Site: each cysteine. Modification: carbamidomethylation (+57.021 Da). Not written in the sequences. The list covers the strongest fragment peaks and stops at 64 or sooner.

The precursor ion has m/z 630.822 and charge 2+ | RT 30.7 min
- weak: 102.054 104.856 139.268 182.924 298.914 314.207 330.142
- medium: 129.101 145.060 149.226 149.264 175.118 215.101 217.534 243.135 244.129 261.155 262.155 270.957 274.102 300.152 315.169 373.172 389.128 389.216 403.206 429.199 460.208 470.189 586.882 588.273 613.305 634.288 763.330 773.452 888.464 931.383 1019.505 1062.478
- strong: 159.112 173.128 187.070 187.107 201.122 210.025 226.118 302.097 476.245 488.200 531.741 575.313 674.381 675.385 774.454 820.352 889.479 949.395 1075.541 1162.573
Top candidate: VSGEDVVVSGANK, 0.99
Mods: none | Chemical formula: C52H89N15O21 | Theoretical neutral mass: 1259.6357 Da | Matched intensity: 39% | Bonds covered: 9 of 12 | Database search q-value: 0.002 | Organism: Methanococcus maripaludis | Precursor neutral mass: 1259.629 Da | Order taken from the database: V1-S2, G10-A11, N12-K13
Peak identities:
102.05 imm. E
129.10 y(1)-H2O
159.11 a(2)
187.11 b(2)
226.12 b(3)-H2O
244.13 b(3)
261.16 y(2)
274.10 internal-SGE
302.10 internal-GED
315.17 y(3)-NH3
330.14 internal-SGAN
373.17 b(4)
389.13 internal-SGED
389.22 y(4)
470.19 b(5)-H2O
476.25 y(5)
488.20 b(5)
575.31 y(6)
674.38 y(7)
773.45 y(8)
888.46 y(9)

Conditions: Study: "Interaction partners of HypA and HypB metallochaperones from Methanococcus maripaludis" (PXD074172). Derived from Methanococcus maripaludis. Conditions of this sample: material: Strep-Tactin affinity-purified protein complexes. Enzyme used for proteolysis: trypsin. Note that the instrument was Orbitrap Fusion Lumos.